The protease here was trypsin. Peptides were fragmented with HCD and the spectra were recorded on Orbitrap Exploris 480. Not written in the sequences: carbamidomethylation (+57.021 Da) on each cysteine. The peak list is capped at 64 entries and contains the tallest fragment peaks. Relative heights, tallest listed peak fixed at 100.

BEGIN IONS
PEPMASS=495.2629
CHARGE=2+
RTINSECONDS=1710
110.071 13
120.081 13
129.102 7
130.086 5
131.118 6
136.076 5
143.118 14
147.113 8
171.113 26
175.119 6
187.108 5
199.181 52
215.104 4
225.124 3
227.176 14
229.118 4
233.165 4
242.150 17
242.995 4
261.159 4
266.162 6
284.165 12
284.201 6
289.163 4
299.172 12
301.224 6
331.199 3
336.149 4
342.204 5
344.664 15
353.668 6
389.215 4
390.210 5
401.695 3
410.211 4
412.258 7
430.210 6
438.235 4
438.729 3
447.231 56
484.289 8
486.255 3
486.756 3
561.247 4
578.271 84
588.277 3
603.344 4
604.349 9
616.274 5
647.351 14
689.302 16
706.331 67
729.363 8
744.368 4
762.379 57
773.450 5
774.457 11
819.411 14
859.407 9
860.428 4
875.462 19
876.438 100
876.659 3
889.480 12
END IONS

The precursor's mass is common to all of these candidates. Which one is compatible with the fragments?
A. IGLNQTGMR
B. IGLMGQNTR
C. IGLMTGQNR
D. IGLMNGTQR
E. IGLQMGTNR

Answer: E (IGLQMGTNR).

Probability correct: 99%
Annotated peaks:
876.44  y8
578.27  y5
706.33  y6
447.23  y4
171.11  b2
242.15  internal-LQ
689.30  y6-NH3
344.66  y6-H2O^2
819.41  y7
143.12  a2
299.17  internal-GLQ
859.41  y8-NH3
412.26  b4
353.67  y6^2
430.21  y4-NH3
175.12  y1
390.21  y3
561.25  y5-NH3
289.16  y2
410.21  y7^2
486.76  p-NH3^2
401.70  y7-NH3^2
486.26  p-H2O^2